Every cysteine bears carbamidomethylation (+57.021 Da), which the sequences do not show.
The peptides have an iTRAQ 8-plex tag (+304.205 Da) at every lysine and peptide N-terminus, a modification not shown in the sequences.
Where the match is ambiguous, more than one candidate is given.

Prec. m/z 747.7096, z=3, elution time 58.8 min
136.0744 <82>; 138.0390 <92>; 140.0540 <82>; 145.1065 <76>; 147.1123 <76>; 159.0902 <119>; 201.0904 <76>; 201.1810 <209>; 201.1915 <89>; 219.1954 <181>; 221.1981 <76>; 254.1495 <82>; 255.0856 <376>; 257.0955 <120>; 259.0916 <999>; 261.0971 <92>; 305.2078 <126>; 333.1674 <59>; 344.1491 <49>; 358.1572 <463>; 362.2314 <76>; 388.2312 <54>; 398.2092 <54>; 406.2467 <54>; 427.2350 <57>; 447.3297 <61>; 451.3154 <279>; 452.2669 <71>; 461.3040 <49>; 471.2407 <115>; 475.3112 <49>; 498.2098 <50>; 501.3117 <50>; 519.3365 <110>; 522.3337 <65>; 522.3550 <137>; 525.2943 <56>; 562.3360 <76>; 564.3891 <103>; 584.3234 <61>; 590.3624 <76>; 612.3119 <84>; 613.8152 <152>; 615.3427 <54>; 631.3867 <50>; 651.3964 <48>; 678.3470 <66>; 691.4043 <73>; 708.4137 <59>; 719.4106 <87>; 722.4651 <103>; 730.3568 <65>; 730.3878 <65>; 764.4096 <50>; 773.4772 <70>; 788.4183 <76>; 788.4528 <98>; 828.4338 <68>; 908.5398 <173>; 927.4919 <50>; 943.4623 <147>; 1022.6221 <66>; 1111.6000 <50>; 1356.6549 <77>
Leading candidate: no confident match
Observed mass: 2240.107 Da

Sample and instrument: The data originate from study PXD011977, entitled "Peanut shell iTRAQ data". Sample organism: Arachis hypogaea. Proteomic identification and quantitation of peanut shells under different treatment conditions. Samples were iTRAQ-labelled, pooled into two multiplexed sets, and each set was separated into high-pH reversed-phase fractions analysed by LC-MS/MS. iTRAQ-labelled peptides pooled, fractionated by high-pH (pH 9.8) reversed-phase HPLC on a Prominence system, fractions analysed on a TripleTOF 5600. Recorded for this sample: run type: fraction series; material: shell; extract: high-pH reversed-phase peptide fraction; itraq channels: mixed treatment conditions. Cleaved with trypsin. MS used: TripleTOF 5600.